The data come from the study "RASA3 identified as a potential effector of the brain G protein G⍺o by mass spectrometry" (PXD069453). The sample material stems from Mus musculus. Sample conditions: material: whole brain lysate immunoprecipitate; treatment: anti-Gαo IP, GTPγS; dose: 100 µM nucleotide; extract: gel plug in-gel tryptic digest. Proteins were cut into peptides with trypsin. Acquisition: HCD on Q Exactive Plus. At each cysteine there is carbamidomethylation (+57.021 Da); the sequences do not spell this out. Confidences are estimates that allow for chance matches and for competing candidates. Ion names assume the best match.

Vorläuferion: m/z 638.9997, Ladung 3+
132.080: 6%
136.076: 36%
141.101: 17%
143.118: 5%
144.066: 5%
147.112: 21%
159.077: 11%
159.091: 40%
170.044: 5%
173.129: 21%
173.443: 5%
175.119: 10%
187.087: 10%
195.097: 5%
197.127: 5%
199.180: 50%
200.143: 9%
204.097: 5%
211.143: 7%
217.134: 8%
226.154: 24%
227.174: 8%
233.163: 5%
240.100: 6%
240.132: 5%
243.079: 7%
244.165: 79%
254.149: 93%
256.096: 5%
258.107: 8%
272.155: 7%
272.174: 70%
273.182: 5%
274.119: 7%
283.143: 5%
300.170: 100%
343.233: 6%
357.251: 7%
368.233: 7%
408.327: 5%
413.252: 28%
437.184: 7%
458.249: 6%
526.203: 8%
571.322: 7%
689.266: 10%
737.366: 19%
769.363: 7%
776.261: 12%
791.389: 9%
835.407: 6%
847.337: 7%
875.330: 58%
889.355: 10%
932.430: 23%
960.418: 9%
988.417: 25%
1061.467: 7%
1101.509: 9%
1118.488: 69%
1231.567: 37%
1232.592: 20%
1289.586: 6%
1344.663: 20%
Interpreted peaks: 254.15 -> b3-H2O, 244.17 -> y2, 1118.49 -> y9, 159.09 -> imm W, 1231.57 -> y10, 136.08 -> imm Y, 413.25 -> ILW internal, 226.15 -> y2-H2O, 932.43 -> y7, 147.11 -> y1, 1344.66 -> y11, 159.08 -> b2, 526.20 -> CEHV internal, 272.16 -> b3, 769.36 -> y6, 1061.47 -> y8, 571.32 -> b5, 343.23 -> y3
Leading candidate: ASILWLIGEYCEHVPK [99%]
Mods: only the fixed ones | Monoisotopic mass: 1913.9710 Da | Error: +3.3 ppm | Matched intensity: 45% | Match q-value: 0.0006